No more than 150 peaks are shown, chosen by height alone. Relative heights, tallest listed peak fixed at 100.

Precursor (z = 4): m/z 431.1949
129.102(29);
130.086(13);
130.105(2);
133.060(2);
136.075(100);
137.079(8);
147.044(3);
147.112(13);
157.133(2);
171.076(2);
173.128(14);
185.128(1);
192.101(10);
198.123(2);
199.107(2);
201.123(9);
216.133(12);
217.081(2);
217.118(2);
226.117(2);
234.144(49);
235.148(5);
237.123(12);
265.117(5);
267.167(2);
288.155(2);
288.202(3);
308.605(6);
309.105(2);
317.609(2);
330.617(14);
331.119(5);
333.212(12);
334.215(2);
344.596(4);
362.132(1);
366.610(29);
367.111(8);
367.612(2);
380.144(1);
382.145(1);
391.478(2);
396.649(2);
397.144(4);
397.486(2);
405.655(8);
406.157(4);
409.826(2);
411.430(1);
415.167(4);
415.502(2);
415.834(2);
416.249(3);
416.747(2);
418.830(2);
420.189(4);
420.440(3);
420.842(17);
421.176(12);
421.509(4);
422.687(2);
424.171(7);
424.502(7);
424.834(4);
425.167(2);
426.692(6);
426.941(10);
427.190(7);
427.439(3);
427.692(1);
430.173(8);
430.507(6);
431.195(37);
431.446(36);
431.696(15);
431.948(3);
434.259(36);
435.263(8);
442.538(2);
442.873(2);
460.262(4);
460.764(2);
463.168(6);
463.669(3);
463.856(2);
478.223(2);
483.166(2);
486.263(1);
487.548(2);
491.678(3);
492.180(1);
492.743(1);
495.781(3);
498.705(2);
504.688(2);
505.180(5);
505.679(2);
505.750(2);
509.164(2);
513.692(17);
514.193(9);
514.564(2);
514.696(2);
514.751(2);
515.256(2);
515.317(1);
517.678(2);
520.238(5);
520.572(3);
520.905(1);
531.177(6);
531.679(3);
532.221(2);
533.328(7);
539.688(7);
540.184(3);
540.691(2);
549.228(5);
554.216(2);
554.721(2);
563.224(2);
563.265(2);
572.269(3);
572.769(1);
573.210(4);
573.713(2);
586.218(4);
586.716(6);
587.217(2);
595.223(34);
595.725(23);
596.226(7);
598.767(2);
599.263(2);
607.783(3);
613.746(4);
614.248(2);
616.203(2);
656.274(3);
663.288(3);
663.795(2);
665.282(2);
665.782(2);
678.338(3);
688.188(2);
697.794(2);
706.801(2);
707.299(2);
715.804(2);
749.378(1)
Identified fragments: 147.112 (y1), 234.144 (y2), 333.212 (y3), 434.259 (y4), 533.328 (y5), 267.167 (y5++), 460.262 (y9++), 495.781 (y10++), 572.269 (y11++), 607.783 (y12++), 520.238 (y15+++), 265.117 (b2), 380.144 (b3), 595.223 (b11++), 129.102 (y1-H2O), 130.086 (y1-NH3), 216.133 (y2-H2O), 217.118 (y2-NH3), 416.249 (y4-H2O), 515.317 (y5-H2O), 563.265 (y11-H2O++), 362.132 (b3-H2O), 586.218 (b11-H2O++), 237.123 (a2), 426.692 (p-H2O++++), 426.941 (p-NH3++++), 431.195 (p++++), 173.128 (int VT-CO), 201.123 (int VT), 217.081 (int TD), 288.155 (int TVS), 136.075 (immonium Y), 130.105 (y1-H2O M+1), 137.079 (immonium Y M+1), 235.148 (y2 M+1), 334.215 (y3 M+1), 427.190 (p-NH3++++ M+1), 427.439 (p-NH3++++ M+2), 427.692 (p-NH3++++ M+3), 431.446 (p++++ M+1), 431.696 (p++++ M+2), 431.948 (p++++ M+3), 435.263 (y4 M+1), 460.764 (y9++ M+1), 520.572 (y15+++ M+1), 520.905 (y15+++ M+2), 572.769 (y11++ M+1), 586.716 (b11-H2O++ M+1), 587.217 (b11-H2O++ M+2), 595.725 (b11++ M+1), 596.226 (b11++ M+2)
Ranking:
  YTDQADASGNKVTVSK, carrying a calcium ion in place of two protons (+37.947 Da) at an undetermined site 90%
From protein: Uncharacterized protein (NVIE_016740, A0A060HS03)
Position in protein: 942-957
Protein's organism: Nitrososphaera viennensis
Measured neutral mass: 1720.750 Da

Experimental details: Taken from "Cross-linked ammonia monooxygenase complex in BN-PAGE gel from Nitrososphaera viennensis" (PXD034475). The origin of the sample is Nitrososphaera viennensis EN76. Experimental condition: strain: EN76; material: membrane protein complex (ammonia monooxygenase band); treatment: DSSO cross-linking; medium: freshwater medium with ammonium chloride and pyruvate, continuous culture; extract: DDM membrane extract, BN-PAGE band 7. Proteins were subjected to digestion with trypsin. Instrument: Q Exactive HF; fragmentation: HCD.